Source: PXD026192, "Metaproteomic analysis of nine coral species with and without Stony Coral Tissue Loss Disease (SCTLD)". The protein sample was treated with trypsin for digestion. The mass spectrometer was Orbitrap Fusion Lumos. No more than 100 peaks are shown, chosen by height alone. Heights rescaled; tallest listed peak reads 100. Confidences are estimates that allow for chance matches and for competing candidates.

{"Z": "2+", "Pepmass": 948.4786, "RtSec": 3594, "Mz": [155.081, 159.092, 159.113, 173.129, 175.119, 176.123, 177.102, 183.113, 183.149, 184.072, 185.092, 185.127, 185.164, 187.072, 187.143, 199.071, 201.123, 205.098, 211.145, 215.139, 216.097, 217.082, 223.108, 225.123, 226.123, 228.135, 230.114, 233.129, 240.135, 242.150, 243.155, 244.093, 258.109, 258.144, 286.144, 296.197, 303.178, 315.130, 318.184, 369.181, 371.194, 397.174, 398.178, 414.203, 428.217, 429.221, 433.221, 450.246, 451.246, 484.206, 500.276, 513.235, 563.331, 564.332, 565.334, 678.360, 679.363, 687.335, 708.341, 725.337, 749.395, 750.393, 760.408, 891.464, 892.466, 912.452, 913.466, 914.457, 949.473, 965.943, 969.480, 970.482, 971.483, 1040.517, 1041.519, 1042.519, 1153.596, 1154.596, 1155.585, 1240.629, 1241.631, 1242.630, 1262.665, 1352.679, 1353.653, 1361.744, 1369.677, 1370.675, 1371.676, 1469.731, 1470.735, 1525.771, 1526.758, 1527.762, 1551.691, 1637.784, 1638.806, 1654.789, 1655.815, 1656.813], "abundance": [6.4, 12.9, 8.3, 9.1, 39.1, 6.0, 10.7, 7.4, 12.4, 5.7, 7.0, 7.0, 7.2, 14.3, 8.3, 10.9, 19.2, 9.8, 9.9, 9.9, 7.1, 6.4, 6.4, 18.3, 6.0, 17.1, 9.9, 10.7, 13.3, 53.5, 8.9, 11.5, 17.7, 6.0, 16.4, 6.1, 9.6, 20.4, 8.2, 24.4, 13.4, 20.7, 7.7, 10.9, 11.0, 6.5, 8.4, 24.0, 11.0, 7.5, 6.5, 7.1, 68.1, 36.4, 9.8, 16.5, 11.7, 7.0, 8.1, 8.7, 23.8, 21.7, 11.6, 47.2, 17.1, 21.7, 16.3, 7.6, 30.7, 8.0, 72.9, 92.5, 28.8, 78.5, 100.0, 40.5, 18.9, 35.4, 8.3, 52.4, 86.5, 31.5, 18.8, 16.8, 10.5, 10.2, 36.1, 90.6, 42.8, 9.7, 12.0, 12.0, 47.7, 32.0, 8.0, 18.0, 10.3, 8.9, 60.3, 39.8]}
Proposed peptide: IQEGVESLAGYADIFQR (firm, 99%)
Monoisotopic mass: 1894.9425 Da; Precursor mass error: +0.1 ppm; Neutral mass: 1894.943 Da; Stretches of unproven order: I1-Q2
Ion assignments:
* 175.119 = y1+
* 176.123 = y1+ isotope
* 225.123 = b2-NH3+
* 242.150 = b2+
* 243.155 = b2+ isotope
* 303.178 = y2+
* 315.130 = int(QEG)
* 371.194 = b3+
* 428.217 = b4+
* 429.221 = b4+ isotope
* 433.221 = y3-NH3+
* 450.246 = y3+
* 451.246 = y3+ isotope
* 563.331 = y4+
* 564.332 = y4+ isotope
* 565.334 = y4+ 2nd isotope
* 678.360 = y5+
* 679.363 = y5+ isotope
* 749.395 = y6+
* 750.393 = y6+ isotope
* 912.452 = y7+
* 969.480 = y8+
* 1040.517 = y9+
* 1041.519 = y9+ isotope
* 1042.519 = y9+ 2nd isotope
* 1153.596 = y10+
* 1240.629 = y11+
* 1369.677 = y12+
* 1525.771 = y14+
* 1637.784 = y15-NH3+